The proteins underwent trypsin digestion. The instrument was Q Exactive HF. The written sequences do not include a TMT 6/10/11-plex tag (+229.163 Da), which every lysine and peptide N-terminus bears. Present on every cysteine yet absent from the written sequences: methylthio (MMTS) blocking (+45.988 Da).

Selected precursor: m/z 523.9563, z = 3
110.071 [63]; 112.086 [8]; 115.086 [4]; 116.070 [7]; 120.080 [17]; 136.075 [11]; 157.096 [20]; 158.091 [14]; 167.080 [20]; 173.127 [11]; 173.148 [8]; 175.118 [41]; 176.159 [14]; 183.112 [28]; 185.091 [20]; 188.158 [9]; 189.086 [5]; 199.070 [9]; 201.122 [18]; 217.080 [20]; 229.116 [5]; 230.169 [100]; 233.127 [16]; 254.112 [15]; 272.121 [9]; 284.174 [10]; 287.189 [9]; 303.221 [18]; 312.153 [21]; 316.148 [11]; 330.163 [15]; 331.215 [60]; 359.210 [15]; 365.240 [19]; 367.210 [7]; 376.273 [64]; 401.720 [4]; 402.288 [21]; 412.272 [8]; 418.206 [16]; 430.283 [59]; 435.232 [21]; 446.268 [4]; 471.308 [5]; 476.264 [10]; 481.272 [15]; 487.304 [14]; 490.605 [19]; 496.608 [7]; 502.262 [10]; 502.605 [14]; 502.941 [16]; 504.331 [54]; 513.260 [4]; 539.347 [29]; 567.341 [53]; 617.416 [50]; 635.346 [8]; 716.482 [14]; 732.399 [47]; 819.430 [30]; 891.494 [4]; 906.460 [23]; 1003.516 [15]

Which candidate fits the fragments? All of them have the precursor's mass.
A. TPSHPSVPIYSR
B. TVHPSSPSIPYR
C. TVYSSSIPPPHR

Chosen: B (TVHPSSPSIPYR). Matched b and y ions by option: 3 for A, 12 for B and 3 for C.

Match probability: 0.99
Peak identities: 175.118: y1, 435.232: y3, 635.346: y5, 732.399: y6, 819.430: y7, 906.460: y8, 1003.516: y9, 502.262: y9++, 331.215: b1, 430.283: b2, 567.341: b3, 284.174: b3++, 158.091: y1-NH3, 418.206: y3-NH3, 412.272: b2-H2O, 367.210: b5-H2O++, 303.221: a1, 402.288: a2, 539.347: a3, 157.096: internal PS-CO, 167.080: internal PS-H2O, 173.127: internal SI-CO, 183.112: internal SI-H2O, 185.091: internal PS, 201.122: internal SI, 254.112: internal PSS-H2O, 272.121: internal PSS, 110.071: immonium H, 112.086: immonium R-NH3, 136.075: immonium Y, 230.169: whole tag